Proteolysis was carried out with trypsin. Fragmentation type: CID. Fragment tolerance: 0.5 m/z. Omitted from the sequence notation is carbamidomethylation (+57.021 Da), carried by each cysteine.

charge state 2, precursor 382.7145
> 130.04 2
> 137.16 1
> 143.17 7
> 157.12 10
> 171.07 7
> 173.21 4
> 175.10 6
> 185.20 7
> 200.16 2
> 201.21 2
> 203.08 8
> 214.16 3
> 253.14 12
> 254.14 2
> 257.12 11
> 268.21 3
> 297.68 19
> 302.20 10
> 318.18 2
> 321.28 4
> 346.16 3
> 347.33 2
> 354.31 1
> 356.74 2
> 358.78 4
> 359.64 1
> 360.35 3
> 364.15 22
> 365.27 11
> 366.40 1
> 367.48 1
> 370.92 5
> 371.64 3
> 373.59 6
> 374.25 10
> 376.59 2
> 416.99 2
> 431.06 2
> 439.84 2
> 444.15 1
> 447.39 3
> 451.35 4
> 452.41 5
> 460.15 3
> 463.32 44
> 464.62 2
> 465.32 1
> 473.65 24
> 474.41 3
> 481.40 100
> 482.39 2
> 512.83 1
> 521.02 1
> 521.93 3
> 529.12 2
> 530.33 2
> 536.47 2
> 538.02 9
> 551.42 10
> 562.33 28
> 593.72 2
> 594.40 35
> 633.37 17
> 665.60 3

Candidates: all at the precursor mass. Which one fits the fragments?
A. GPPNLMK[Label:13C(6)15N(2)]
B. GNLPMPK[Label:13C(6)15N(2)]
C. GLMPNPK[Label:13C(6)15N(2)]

C
b and y ions matched to peaks: 4 for A, 4 for B and 8 for C.

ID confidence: 0.98
Fragment annotation:
a2 143.17
b2 171.07
y5++ 297.68
b3 302.20
y4 463.32
y5 594.40